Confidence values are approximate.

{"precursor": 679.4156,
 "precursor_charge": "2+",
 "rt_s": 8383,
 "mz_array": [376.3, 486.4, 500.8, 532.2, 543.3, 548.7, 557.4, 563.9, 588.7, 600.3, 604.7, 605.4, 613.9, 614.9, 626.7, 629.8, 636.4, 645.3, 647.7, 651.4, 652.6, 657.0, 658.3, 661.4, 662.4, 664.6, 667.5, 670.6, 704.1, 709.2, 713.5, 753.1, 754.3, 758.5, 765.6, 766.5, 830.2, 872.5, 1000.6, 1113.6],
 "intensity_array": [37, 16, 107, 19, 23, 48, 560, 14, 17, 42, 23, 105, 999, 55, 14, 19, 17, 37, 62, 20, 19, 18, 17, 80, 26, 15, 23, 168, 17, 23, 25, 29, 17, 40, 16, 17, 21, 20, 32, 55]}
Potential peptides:
1) [TMT6plex]-QSSILNQLLL, 0.90
Elemental formula: C58[13C]4H109N14[15N]O18
Error: -1.0 ppm
Explained intensity: 13%
Backbone bonds with an ion: 4 of 9
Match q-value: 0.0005
From protein: Zinc finger protein 277 (ZNF277, Q9NRM2)
Residues: 441-450
Taxon: Homo sapiens
Neutral mass: 1356.817 Da
Residues whose order the peaks leave open: Q1-I4, Q7-L8
Peak assignments: y5 = 600.3, y6 = 713.5, b4 = 645.3, b5 = 758.5, b6 = 872.5, b8 = 1113.6, p-H2O^2+ = 670.6

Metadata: Source species: Homo sapiens. Experimental condition: fraction: 18. Enzymatic digestion was performed using trypsin. Which instrument and fragmentation? Orbitrap Fusion Lumos and CID. The fragment scans are low resolution (about ±0.5 m/z).